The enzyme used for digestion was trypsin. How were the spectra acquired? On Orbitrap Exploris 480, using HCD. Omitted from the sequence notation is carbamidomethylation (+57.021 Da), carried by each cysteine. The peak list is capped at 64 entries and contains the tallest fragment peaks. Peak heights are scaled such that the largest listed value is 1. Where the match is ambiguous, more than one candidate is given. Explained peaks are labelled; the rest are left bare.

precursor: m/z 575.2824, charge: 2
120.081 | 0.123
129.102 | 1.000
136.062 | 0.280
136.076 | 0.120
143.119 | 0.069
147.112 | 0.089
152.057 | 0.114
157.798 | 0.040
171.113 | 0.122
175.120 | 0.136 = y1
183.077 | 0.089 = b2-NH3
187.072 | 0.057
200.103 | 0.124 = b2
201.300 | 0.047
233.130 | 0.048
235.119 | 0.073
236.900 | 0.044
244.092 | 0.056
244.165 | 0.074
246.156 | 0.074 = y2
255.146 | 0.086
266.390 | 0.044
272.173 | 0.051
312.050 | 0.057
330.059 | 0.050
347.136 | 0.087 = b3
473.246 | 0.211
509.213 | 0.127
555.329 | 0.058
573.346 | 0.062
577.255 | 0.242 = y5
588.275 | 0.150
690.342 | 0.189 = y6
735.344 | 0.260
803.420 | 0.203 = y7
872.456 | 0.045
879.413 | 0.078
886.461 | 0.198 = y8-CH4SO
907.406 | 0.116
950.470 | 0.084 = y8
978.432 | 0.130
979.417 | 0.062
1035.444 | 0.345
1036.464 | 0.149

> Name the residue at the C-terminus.
Arginine [R].

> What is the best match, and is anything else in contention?
AQM(+15.99)LLSDEAR
Estimated confidence: almost certain, 99%
Apparently also in the isolation window: LGGGEFDSNPR (2+, m/z 574.77): b2 (171.113), y2 (272.173), y4 (473.246), y5 (588.275), y6 (735.344), y9 (978.432), y10 (1035.444)